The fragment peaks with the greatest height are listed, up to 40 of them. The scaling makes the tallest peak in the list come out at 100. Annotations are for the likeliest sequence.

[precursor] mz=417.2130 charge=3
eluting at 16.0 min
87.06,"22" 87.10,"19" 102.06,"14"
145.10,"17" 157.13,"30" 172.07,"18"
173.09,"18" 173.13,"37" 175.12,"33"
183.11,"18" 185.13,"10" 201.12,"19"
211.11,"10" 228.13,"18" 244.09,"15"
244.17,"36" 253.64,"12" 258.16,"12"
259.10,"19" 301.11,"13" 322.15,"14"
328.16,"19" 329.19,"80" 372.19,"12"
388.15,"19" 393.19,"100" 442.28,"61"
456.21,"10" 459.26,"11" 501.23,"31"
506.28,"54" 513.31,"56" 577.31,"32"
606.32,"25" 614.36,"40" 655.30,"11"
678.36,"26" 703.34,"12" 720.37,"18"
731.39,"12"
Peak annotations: [(175.12, "y1 +R"), (322.15, "y2 +M(+15.99)"), (393.19, "y3 +A"), (506.28, "y4 +I"), (253.64, "y4(2+)"), (577.31, "y5 +A"), (678.36, "y6 +T"), (201.12, "b2 +LS"), (372.19, "b4 +GN"), (501.23, "b5 +E"), (258.16, "y2-CH4SO"), (329.19, "y3-CH4SO"), (442.28, "y4-CH4SO"), (513.31, "y5-CH4SO"), (614.36, "y6-CH4SO"), (731.39, "y7-H2O"), (183.11, "b2-H2O"), (655.30, "b7-H2O"), (173.13, "a2"), (259.10, "SGN internal"), (301.11, "GNE internal"), (388.15, "SGNE internal"), (87.06, "imm N"), (102.06, "imm E")]
Best candidate: LSGNEATAIAM(+15.99)R - high
Intensity explained: 72%
Bonds covered: 9 of 11
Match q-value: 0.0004
Neutral mass: 1248.617 Da
Residues whose order the peaks leave open: L1-S2, G3-N4

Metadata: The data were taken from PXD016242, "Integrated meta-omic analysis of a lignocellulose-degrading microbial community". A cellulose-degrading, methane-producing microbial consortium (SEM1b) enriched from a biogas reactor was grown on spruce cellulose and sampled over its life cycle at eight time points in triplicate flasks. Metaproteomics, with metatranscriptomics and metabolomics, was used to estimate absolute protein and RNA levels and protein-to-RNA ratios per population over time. Protein cleavage by trypsin. For these measurements the instrument was Q Exactive and fragmentation was done by HCD.